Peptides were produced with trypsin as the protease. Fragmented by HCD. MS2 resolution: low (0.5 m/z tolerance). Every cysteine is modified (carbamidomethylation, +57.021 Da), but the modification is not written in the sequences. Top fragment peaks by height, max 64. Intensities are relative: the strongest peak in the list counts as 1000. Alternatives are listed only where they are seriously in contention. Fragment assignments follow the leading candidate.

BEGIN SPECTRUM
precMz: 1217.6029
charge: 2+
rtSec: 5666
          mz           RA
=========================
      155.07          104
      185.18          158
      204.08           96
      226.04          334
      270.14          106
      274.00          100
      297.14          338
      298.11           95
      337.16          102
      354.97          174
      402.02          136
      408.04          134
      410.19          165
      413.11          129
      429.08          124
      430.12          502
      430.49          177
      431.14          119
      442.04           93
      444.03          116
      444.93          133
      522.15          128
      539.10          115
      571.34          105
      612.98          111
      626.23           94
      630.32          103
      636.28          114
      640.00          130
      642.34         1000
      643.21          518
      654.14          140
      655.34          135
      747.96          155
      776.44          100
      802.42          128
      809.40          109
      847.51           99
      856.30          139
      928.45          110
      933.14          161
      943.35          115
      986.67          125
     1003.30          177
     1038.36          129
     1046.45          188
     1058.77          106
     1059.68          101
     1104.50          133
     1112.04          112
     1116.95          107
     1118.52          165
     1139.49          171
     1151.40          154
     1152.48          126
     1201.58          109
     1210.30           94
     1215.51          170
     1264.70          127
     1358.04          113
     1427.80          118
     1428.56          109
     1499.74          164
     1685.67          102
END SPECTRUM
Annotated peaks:
  413.11 y(4)-17
  430.12 y(4)
  444.03 b(4)
  642.34 y(6)
  643.21 y(6) iso1
  856.30 y(8)
  943.35 b(9)
  1003.30 y(9)
  1201.58 b(11)-18
  1215.51 y(11)
Best match: FPQALEDAAYILVM(ox)VDPDAPSR (highly likely, 90%)
Chemical formula: C109H168N26O35S; Monoisotopic mass: 2433.1886 Da; Mass error: +1.1 ppm; Cleavages seen: 7 of 21; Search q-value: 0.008; Order not shown by the fragments: F1-A4, L5-A9, Y10-I11, L12-V13, V15-D16, P17-D18, A19-R22